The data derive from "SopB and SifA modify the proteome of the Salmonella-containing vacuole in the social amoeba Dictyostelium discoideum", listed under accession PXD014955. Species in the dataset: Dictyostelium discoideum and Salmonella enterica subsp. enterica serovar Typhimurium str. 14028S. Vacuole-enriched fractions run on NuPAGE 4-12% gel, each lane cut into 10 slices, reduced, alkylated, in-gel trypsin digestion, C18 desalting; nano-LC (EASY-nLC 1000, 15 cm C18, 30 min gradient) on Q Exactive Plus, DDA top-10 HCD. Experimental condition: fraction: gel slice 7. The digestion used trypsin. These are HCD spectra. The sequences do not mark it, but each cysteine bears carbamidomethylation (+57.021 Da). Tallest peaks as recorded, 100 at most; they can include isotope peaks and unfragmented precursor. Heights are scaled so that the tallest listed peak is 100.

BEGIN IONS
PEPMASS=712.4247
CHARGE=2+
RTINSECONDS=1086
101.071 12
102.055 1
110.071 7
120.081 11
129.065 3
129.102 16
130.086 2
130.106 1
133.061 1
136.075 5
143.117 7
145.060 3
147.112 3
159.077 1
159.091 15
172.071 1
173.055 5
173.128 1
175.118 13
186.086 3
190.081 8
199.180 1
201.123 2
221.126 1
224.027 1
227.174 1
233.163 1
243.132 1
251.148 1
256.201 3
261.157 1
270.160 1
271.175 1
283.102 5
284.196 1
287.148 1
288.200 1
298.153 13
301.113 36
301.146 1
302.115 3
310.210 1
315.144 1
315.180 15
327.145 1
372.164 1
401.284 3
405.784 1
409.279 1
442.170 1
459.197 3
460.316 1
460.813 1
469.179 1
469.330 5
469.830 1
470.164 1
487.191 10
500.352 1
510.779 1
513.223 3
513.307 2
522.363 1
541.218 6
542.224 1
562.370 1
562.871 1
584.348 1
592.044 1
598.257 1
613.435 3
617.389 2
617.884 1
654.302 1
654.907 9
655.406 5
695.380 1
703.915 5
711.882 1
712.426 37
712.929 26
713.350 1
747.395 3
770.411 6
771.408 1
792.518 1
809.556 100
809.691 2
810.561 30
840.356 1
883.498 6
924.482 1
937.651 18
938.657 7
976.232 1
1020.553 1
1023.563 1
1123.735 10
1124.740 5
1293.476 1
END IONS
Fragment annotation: 175.118 = y1 +R, 288.200 = y2 +L, 401.284 = y3 +L, 500.352 = y4 +V, 613.435 = y5 +L, 809.556 = y7 +PV, 937.651 = y8 +K, 469.330 = y8 2+, 1123.735 = y9 +W, 562.370 = y9 2+, 654.907 = y11 2+ +GQ, 173.055 = b2 +DG, 301.113 = b3 +Q, 487.191 = b4 +W, 924.482 = b8, 1023.563 = b9 +V, 271.175 = y2-NH3, 460.813 = y8-NH3 2+, 283.102 = b3-H2O, 469.179 = b4-H2O, 470.164 = b4-NH3, 598.257 = b5-NH3, 145.060 = a2, 459.197 = a4, 712.426 = prec 2+, 186.086 = internal-GQ, 199.180 = internal-LL-CO, 227.174 = internal-LL, 287.148 = internal-QW-CO, 310.210 = internal-PVL, 315.144 = internal-QW, 315.180 = internal-WK, 372.164 = internal-GQW, 409.279 = internal-PVLV, 522.363 = internal-PVLVL, 101.071 = immonium Q, 159.091 = immonium W, 302.115 = b3 iso1, 469.830 = y8 2+ iso1, 562.871 = y9 2+ iso1, 655.406 = y11 2+ iso1, 712.929 = prec 2+ iso1, 810.561 = y7 iso1, 938.657 = y8 iso1, 1124.740 = y9 iso1
Leading candidate: DGQWKPVLVLLR - 99%
Modifications: none
Molecular formula: C67H110N18O16
Calculated mass: 1422.8347 Da
Protein: Actin-related protein 2/3 complex subunit 1 (arcA, O96622)
Precursor neutral mass: 1422.835 Da
Order taken from the database: P6-V7